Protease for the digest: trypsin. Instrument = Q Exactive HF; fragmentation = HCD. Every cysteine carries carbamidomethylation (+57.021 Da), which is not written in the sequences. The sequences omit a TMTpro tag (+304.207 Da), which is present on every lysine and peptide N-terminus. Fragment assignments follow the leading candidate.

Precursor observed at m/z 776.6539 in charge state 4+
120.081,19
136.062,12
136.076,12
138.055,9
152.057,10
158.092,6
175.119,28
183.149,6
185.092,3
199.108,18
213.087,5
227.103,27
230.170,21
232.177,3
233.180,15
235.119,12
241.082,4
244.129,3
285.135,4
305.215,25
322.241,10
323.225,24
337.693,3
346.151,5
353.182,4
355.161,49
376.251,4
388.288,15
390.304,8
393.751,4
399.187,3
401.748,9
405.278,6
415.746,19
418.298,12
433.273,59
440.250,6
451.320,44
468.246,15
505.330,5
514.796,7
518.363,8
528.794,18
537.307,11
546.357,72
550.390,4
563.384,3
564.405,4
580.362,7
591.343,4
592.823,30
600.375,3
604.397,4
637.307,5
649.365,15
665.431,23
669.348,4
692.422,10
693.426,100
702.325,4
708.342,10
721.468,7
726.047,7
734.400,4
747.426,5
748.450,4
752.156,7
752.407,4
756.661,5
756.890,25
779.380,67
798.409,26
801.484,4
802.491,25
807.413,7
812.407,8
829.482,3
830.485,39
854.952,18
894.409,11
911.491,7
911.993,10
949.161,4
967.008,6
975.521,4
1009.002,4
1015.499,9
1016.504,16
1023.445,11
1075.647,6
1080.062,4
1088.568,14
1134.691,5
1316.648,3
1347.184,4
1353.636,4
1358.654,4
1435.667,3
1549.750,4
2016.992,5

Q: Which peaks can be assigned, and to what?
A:
* 175.119 = y1
* 637.307 = y5
* 708.342 = y6
* 779.380 = y7
* 894.409 = y8
* 1023.445 = y9
* 756.890 = y11 2+
* 433.273 = b1
* 546.357 = b2
* 693.426 = b3
* 830.485 = b4
* 415.746 = b4 2+
* 528.794 = b6 2+
* 592.823 = b7 2+
* 649.365 = b8 2+
* 158.092 = y1-NH3
* 798.409 = y12-H3PO4 2+
* 854.952 = y13-H3PO4 2+
* 911.491 = y14-H3PO4 2+
* 975.521 = y15-H3PO4 2+
* 1015.499 = y15-H2O 2+
* 1088.568 = y17-H3PO4 2+
* 747.426 = b10-H3PO4 2+
* 405.278 = a1
* 518.363 = a2
* 665.431 = a3
* 802.491 = a4
* 752.156 = p-H3PO4 4+
* 199.108 = internal PE-CO
* 227.103 = internal PE
* 235.119 = internal HP
* 285.135 = internal FH
* 355.161 = internal PEQ
* 468.246 = internal PEQL
* 734.400 = internal GKED
* 120.081 = F immonium
* 136.076 = Y immonium
* 305.215 = cleaved tag
* 752.407 = p-H3PO4 4+ M+1
* 911.993 = y14-H3PO4 2+ M+1

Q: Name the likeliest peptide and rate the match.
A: QLFHPEQLIT(ph)GKEDAANNYAR (very high)